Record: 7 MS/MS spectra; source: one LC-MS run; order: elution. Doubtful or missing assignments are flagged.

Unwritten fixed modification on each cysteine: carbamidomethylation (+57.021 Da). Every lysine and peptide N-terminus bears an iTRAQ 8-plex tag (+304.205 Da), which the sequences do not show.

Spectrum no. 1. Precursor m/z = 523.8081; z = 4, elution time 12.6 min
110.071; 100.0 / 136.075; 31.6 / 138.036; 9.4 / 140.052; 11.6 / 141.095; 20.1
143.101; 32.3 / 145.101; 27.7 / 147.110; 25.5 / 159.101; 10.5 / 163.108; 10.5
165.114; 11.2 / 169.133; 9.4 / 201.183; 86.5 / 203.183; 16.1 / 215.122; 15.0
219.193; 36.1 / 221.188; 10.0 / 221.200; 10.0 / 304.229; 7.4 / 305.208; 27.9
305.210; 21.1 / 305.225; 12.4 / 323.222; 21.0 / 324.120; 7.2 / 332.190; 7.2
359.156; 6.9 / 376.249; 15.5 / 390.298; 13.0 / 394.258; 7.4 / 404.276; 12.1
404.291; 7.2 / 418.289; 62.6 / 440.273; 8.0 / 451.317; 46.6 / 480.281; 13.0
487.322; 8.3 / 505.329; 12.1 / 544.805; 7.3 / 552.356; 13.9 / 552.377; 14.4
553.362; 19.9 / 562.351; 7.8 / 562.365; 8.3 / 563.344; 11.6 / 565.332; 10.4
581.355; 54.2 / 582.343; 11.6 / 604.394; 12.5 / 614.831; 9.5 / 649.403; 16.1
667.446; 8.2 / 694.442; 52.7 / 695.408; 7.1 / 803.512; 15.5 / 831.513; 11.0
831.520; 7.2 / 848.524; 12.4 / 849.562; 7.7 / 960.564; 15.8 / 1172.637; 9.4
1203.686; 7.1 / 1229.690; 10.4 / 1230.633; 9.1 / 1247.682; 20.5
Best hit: IYLHQETGPVPTK via the M+1 peak (near certain)
Assigned peaks: 110.071 -> Imm-H, 418.289 -> b_1+, 581.355 -> b_2+, 694.442 -> b_3+, 451.317 -> y_1+, 136.075 -> Imm-Y, 305.210 -> whole tag, 553.362 -> a_2+, 649.403 -> y_3+, 552.356 -> y_2+, 390.298 -> a_1+, 480.281 -> b_5++, 563.344 -> b_2-H2O+, 831.513 -> b_4+, 614.831 -> b_8-H2O++, 1172.637 -> b_7-NH3+, 544.805 -> b_6++, 359.156 -> int(QET)

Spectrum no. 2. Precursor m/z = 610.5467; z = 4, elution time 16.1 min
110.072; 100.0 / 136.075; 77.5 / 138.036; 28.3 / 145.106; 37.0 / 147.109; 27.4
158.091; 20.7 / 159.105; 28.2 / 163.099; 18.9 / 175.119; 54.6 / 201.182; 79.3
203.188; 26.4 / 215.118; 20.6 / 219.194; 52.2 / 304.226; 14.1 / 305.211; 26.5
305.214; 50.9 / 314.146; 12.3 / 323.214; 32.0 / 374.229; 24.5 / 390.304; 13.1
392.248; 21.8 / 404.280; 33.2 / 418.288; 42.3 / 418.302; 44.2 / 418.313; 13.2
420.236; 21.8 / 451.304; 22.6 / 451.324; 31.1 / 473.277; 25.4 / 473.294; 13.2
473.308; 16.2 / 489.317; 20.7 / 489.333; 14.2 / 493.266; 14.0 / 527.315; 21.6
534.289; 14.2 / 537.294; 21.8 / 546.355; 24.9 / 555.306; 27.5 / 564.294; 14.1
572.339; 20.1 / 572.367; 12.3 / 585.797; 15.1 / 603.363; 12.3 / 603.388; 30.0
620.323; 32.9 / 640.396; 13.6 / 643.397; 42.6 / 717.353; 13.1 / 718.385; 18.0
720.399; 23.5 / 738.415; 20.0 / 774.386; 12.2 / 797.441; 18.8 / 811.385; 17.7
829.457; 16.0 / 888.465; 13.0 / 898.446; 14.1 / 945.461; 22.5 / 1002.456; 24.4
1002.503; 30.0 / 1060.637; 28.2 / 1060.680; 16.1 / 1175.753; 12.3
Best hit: LAGGSTGGN(deam)SSGSVGGGGGPSNMLR (toss-up) / LAGGSTGGNSSGSVGGGGGPSNMLR via the M+1 peak (long shot)
Assigned peaks for the first candidate: 175.119 -> y_1+, 305.214 -> whole tag, 418.302 -> b_1+, 620.323 -> y_5+, 603.388 -> b_4+, 1002.503 -> b_9-H2O+, 546.355 -> b_3+, 1002.456 -> y_24-H2O++, 945.461 -> y_10+, 158.091 -> y_1-NH3+, 585.797 -> y_13-H2O++, 489.333 -> b_2+, 390.304 -> a_1+, 774.386 -> y_7+

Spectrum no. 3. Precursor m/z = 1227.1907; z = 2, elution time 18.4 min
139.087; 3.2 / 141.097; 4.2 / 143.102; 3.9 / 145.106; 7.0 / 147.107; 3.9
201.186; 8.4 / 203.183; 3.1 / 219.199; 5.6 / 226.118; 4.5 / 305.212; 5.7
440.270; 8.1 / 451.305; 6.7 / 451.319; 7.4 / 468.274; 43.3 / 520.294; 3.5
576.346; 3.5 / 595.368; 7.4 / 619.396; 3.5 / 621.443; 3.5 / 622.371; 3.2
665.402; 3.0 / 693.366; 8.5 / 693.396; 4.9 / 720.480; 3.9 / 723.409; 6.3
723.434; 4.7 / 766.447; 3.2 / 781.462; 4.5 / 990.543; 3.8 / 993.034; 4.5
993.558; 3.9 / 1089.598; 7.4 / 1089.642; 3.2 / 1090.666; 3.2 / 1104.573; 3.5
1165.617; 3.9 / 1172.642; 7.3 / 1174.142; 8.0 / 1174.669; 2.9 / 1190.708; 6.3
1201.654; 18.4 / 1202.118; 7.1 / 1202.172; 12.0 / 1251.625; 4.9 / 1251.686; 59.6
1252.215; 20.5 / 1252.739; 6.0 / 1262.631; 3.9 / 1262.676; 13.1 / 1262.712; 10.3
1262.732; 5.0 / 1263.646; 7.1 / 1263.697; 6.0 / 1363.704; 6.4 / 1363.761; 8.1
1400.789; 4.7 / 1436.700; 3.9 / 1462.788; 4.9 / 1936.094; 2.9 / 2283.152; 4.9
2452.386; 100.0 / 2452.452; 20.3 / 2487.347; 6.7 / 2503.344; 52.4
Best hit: YPQPSLVTPPESASVGSK via the M+1 peak (near certain)
Assigned peaks: 468.274 -> b_1+, 1262.676 -> y_10+, 1363.761 -> y_11+, 440.270 -> a_1+, 451.319 -> y_1+, 595.368 -> y_3+, 1172.642 -> b_8-H2O+, 305.212 -> whole tag, 693.396 -> b_3+, 1462.788 -> y_12+, 781.462 -> y_5+, 993.034 -> y_17++, 1165.617 -> y_9+, 990.543 -> b_6+, 1089.642 -> b_7+, 665.402 -> a_3+

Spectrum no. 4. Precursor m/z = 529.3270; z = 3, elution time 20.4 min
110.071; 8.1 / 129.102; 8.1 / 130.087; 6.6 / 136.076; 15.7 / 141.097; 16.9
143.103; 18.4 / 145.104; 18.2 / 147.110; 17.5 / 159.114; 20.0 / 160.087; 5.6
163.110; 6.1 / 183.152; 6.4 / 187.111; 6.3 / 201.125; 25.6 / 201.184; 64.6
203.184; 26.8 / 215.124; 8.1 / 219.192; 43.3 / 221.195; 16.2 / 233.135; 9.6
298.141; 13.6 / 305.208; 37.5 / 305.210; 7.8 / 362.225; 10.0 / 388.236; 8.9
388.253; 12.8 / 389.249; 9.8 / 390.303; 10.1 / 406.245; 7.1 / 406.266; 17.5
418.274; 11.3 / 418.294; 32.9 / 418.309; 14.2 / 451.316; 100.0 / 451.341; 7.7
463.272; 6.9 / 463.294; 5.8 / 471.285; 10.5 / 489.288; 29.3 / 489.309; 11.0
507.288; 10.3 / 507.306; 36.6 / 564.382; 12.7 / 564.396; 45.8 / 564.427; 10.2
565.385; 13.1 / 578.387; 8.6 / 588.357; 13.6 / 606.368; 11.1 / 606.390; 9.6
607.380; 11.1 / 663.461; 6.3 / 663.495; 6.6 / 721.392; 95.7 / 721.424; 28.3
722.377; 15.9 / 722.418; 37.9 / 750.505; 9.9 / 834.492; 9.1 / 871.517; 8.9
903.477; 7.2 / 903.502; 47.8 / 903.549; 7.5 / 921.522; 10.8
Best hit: TTVDISVLK via the M+2 peak (very likely)
Assigned peaks: 451.316 -> y_1+, 721.392 -> b_4+, 903.502 -> b_6-H2O+, 564.396 -> y_2+, 507.306 -> b_2+, 489.288 -> b_2-H2O+, 406.266 -> b_1+, 588.357 -> b_3-H2O+, 606.368 -> b_3+, 921.522 -> b_6+, 750.505 -> y_4+, 834.492 -> b_5+, 578.387 -> a_3+, 305.210 -> whole tag, 663.461 -> y_3+

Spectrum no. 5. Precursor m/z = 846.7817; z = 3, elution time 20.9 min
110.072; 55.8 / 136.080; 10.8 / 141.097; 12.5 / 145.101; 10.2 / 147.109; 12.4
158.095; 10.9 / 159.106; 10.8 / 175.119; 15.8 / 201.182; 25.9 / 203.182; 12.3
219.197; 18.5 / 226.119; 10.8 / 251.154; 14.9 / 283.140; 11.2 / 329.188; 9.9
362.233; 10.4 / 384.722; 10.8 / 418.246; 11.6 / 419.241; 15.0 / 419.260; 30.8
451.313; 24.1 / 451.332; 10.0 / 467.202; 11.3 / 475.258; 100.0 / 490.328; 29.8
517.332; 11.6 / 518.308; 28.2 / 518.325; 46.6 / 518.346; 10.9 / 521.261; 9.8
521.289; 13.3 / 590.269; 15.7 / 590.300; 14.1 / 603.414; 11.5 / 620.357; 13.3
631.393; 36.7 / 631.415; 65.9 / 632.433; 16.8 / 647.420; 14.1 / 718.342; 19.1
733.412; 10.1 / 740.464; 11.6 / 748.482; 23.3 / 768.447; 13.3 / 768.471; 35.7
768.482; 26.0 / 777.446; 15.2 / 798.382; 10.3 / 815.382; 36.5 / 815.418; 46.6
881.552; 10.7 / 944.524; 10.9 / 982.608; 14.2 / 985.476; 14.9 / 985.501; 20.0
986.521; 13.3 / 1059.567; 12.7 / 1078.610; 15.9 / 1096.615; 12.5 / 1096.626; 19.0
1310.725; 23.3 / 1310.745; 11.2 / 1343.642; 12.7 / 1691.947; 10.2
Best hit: NVLHLTNVDQN(deam)GLPQN(deam)GSVGR (very likely)
Assigned peaks: 475.258 -> y_5+, 631.415 -> b_3+, 110.072 -> Imm-H, 815.418 -> y_8+, 518.325 -> b_2+, 768.471 -> b_4+, 419.260 -> b_1+, 490.328 -> a_2+, 985.501 -> y_10+, 718.342 -> y_7+, 1096.626 -> b_7+, 1078.610 -> b_7-H2O+, 175.119 -> y_1+, 251.154 -> int(LH), 982.608 -> b_6+, 590.300 -> y_6+, 1343.642 -> y_13+, 418.246 -> y_4+, 603.414 -> a_3+, 1310.745 -> b_9+, 158.095 -> y_1-NH3+, 226.119 -> int(PQ), 881.552 -> b_5+, 798.382 -> y_8-NH3+

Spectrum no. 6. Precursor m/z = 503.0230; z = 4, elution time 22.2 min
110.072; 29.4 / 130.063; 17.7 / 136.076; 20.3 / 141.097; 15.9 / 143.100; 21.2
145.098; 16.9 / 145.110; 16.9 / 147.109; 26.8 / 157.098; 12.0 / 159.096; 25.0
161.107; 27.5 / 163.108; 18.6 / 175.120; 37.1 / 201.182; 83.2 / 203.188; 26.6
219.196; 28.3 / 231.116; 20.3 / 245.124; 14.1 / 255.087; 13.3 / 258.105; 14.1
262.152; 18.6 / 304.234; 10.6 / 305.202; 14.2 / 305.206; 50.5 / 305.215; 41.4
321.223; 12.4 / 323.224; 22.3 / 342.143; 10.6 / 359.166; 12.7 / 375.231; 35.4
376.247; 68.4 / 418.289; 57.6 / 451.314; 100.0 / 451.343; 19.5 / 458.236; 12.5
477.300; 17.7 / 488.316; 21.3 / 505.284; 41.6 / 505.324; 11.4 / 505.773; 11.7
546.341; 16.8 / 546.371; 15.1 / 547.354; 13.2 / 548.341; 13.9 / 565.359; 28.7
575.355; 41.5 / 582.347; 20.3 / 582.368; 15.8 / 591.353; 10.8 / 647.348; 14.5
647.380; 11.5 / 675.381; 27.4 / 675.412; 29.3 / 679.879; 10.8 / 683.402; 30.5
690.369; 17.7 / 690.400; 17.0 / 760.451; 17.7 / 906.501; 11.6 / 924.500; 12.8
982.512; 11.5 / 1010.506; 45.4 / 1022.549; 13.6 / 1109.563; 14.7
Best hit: AEFSDRVPIN(deam)SIISR (near certain)
Assigned peaks: 376.247 -> b_1+, 1010.506 -> b_6+, 505.284 -> b_2+, 575.355 -> y_5+, 175.120 -> y_1+, 375.231 -> y_3+, 488.316 -> y_4+, 262.152 -> y_2+, 477.300 -> a_2+, 690.369 -> y_6+, 1109.563 -> b_7+, 245.124 -> y_2-NH3+, 359.166 -> int(SDR), 458.236 -> int(SDRV), 505.773 -> b_6++, 982.512 -> a_6+

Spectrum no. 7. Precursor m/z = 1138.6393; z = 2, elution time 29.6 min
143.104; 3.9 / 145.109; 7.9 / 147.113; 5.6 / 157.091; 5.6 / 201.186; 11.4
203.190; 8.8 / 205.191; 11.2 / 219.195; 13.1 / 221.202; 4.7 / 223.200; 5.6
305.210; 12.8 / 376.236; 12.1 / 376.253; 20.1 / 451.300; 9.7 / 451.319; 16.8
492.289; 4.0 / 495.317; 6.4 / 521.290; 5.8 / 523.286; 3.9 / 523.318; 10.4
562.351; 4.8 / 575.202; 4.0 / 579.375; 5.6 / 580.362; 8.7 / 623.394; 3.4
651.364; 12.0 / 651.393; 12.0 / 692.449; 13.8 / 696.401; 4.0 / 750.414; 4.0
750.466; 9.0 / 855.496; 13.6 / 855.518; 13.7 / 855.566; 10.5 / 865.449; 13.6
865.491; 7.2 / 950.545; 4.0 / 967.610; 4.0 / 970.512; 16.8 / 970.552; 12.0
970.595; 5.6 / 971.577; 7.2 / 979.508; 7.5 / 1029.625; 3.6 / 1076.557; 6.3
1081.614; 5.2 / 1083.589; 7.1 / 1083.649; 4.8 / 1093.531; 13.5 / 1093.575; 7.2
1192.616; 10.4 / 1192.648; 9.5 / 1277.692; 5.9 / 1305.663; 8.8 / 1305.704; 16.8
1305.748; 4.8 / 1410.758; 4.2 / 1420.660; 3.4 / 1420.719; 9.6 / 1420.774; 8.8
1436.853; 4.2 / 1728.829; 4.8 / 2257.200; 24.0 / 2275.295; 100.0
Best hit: AFQVDNNVIN(deam)YLQK via the M+1 peak (very likely)
Assigned peaks: 376.253 -> b_1+, 1305.704 -> b_9+, 451.319 -> y_1+, 692.449 -> y_3+, 855.518 -> y_4+, 305.210 -> whole tag, 970.552 -> y_5+, 1192.616 -> b_8+, 523.318 -> b_2+, 1420.719 -> b_10+, 979.508 -> b_6+, 1093.575 -> b_7+, 495.317 -> a_2+, 579.375 -> y_2+, 562.351 -> y_2-NH3+, 1083.649 -> y_6+, 623.394 -> a_3+

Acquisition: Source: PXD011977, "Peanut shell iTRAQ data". The sample analysed here came from Arachis hypogaea. Sample conditions: run type: fraction series; material: shell; extract: high-pH reversed-phase peptide fraction; itraq channels: mixed treatment conditions. Digestion was done with trypsin. Run on TripleTOF 5600.